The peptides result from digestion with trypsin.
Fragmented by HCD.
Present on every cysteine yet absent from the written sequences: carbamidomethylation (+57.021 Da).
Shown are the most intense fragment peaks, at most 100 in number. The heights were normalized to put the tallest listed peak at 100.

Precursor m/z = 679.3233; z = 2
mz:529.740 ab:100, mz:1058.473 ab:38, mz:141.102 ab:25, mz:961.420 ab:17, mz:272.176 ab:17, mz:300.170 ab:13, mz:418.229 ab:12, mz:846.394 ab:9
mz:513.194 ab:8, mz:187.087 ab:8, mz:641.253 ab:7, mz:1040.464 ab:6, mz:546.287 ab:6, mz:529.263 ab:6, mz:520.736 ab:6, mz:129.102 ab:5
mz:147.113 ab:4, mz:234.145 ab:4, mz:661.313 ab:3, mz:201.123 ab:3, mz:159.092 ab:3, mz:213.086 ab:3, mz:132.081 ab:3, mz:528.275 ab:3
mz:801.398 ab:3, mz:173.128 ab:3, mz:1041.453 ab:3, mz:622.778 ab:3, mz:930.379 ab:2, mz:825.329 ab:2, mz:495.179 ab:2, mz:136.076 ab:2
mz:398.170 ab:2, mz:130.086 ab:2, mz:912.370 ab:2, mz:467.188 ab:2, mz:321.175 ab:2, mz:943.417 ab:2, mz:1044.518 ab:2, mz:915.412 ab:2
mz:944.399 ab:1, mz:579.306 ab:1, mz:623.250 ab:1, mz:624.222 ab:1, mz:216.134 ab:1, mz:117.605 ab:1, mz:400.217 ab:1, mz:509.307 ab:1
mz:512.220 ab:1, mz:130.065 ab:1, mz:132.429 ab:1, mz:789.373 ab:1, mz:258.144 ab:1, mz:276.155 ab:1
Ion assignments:
129.102 → y1-H2O
130.086 → y1-NH3
147.113 → y1
159.092 → imm. W
213.086 → internal PN[Deamidated]
216.134 → y2-H2O
234.145 → y2
272.176 → a2
300.170 → b2
321.175 → y3
400.217 → y4-H2O
418.229 → y4
513.194 → internal PN[Deamidated]GQD
520.736 → y10-H2O++
528.275 → y5-H2O
529.263 → y5-NH3
529.740 → y10++
546.287 → y5
622.778 → y11++
641.253 → internal PN[Deamidated]GQDQ
661.313 → y6
789.373 → y7
846.394 → y8
943.417 → y9-H2O
944.399 → y9-NH3
961.420 → y9
1040.464 → y10-H2O
1041.453 → y10-NH3
1058.473 → y10
Rank 1: LWPN[Deamidated]GQDQPSSK
ID confidence: 99%
Modified residues: deamidation on N4; Elemental formula: C59H88N16O21; Calculated monoisotopic mass: 1356.6310 Da; Mass error: +0.8 ppm; Intensity explained: 79%; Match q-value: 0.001